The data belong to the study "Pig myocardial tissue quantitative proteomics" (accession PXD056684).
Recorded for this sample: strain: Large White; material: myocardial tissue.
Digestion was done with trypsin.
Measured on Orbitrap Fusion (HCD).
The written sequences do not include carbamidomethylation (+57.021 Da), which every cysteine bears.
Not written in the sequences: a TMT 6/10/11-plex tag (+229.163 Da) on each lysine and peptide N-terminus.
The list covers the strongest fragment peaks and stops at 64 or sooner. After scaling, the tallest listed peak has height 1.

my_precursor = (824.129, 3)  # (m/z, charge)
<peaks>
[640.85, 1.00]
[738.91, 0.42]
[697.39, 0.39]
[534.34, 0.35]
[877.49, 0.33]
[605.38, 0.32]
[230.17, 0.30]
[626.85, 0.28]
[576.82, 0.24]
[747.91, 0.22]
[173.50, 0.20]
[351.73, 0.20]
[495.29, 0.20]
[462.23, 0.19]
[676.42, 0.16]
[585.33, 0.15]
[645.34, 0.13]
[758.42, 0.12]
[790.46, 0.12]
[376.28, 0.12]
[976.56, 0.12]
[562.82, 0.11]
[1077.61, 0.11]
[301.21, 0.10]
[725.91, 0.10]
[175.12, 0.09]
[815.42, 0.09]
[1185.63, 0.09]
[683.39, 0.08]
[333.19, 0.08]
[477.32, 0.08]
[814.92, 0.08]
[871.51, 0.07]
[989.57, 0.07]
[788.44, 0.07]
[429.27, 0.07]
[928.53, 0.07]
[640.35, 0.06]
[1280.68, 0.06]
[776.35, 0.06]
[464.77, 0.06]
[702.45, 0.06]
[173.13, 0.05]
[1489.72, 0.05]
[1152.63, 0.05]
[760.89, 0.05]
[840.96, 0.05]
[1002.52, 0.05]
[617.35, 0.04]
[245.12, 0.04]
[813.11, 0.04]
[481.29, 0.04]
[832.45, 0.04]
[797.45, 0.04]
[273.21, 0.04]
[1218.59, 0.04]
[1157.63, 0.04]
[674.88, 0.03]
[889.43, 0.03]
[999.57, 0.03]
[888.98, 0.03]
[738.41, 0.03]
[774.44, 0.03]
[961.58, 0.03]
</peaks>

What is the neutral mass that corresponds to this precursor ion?
Neutral mass = 3 × (m/z − 1.00728) = 2469.365 Da.

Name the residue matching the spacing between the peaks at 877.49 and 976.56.
Here the gap is 99.07, a match for valine (V) with its residue mass of 99.07.

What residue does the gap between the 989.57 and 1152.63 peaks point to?
The two peaks differ by 163.06; this matches tyrosine (Y), residue mass 163.06.

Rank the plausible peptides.
KDTGEYQITVSNAAGTK
Confidence: 0.99

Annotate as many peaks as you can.
376.28 is y1 +K | 477.32 is y2 +T | 534.34 is y3 +G | 605.38 is y4 +A | 676.42 is y5 +A | 790.46 is y6 +N | 877.49 is y7 +S | 976.56 is y8 +V | 1077.61 is y9 +T | 702.45 is b2 +KD | 351.73 is b2²⁺ | 989.57 is b5 +TGE | 495.29 is b5²⁺ | 1152.63 is b6 +Y | 576.82 is b6²⁺ | 1280.68 is b7 +Q | 640.85 is b7²⁺ | 697.39 is b8²⁺ +I | 747.91 is b9²⁺ +T | 797.45 is b10²⁺ +V | 840.96 is b11²⁺ +S | 738.91 is b9-H2O²⁺ | 788.44 is b10-H2O²⁺ | 832.45 is b11-NH3²⁺ | 888.98 is b12-H2O²⁺ | 961.58 is a5 | 230.17 is cleaved tag
Further peaks fit a co-eluting peptide: AQSELLGAADEASR/2 at m/z 823.93, with 175.12 is y1 | 333.19 is y3 | 429.27 is b2 | 462.23 is y4 | 645.34 is b4 | 758.42 is b5 | 776.35 is y8 | 871.51 is b6 | 889.43 is y9 | 928.53 is b7 | 999.57 is b8 | 1002.52 is y10 | 1185.63 is b10 | 1218.59 is y12